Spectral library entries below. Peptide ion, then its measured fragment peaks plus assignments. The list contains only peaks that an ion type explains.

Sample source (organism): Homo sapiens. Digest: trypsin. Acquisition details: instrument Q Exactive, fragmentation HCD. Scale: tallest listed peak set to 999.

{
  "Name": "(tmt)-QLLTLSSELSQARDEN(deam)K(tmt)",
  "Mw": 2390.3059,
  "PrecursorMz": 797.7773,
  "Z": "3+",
  "data": [[230.170, 999, "tag ion"], [330.234, 216, "a1"], [358.229, 582, "b1"], [376.276, 613, "y1"], [443.318, 69, "a2"], [471.313, 399, "b2"], [491.304, 100, "y2"], [584.397, 247, "b3"], [620.346, 119, "y3"], [645.846, 207, "y9(2+)"], [667.435, 87, "b4-18"], [685.445, 234, "b4"], [735.372, 133, "y4"], [780.518, 69, "b5-18"], [791.771, 103, "prec-18(3+)"], [853.944, 96, "y13(2+)"], [874.448, 58, "y5-17"], [885.561, 75, "b6"], [886.491, 79, "b14(2+)"], [904.467, 140, "y14(2+)"], [945.484, 66, "y6-17"], [961.006, 176, "y15(2+)"], [1008.529, 194, "b16(2+)"], [1017.544, 302, "y16(2+)"], [1101.637, 131, "b8"], [1160.574, 64, "y8-17"]]
}
Confidence: very strong

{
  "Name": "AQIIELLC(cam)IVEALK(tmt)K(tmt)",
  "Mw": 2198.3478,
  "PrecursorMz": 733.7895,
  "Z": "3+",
  "data": [[133.043, 58, "Imm-C(cam)"], [183.076, 244, "b2-17"], [199.180, 110, "internal II-28"], [200.103, 999, "b2"], [215.139, 100, "internal IE-28"], [227.175, 87, "internal II"], [230.170, 306, "tag ion"], [243.134, 229, "internal IE"], [246.127, 109, "internal LC(cam)-28"], [274.121, 128, "internal LC(cam)"], [313.187, 292, "b3"], [338.208, 85, "internal IIE-18"], [356.218, 261, "internal IIE"], [367.270, 56, "y2(2+)"], [376.275, 315, "y1"], [387.206, 81, "internal LLC(cam)"], [423.812, 52, "y3(2+)"], [459.331, 220, "y4(2+)"], [516.247, 55, "internal ELLC(cam)"], [523.852, 159, "y5(2+)"], [555.316, 57, "b5"], [573.386, 246, "y6(2+)"], [629.928, 195, "y7(2+)"], [709.943, 393, "y8(2+)"], [766.486, 307, "y9(2+)"], [823.028, 118, "y10(2+)"], [846.615, 111, "y3"], [887.551, 128, "y11(2+)"], [917.654, 173, "y4"], [944.094, 80, "y12(2+)"], [1046.695, 194, "y5"], [1145.764, 223, "y6"], [1258.840, 52, "y7"], [1418.880, 119, "y8"]]
}
Confidence: very strong